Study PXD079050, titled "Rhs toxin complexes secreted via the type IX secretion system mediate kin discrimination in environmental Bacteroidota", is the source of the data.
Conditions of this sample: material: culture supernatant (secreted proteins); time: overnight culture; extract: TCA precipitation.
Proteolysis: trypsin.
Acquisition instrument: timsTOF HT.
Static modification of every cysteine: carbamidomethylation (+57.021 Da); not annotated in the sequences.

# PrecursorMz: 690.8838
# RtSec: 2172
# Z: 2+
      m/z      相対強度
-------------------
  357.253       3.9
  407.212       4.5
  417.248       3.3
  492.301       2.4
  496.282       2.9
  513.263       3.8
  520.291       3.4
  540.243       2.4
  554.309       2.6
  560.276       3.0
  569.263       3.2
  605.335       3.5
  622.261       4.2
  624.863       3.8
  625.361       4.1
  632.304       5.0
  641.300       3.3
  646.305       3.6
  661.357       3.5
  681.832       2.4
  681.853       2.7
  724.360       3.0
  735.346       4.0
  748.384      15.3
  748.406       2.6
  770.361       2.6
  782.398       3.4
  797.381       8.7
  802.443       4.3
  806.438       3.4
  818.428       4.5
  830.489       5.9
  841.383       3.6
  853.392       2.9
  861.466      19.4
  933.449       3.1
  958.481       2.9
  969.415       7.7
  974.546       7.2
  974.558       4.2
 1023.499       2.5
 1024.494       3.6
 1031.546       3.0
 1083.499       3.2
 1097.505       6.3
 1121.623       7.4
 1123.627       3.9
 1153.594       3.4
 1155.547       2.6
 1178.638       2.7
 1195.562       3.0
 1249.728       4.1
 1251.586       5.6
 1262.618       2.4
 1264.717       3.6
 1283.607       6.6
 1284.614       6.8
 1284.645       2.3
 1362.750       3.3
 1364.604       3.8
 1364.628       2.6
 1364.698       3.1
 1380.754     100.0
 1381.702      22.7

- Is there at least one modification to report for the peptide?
  None.

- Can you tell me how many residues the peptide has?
  It has 12 residues.

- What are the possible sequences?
  * MKFIISSGELQK (confidence 99%)

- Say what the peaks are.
  b3	407.212
a4	492.301
b4	520.291
y11^2	625.361
y6	661.357
y7	748.384
y8	861.466
y9	974.546
y10	1121.623
y11	1249.728
p	1380.754

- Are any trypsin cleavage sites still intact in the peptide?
  Missed cleavage count: 1; located after K2.

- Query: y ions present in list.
  y6, y7, y8, y9, y10 and y11.

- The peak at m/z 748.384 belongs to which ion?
  The peak at m/z 748.384 comes from y7, that is, the last 7 residues (SSGELQK), charge 1+.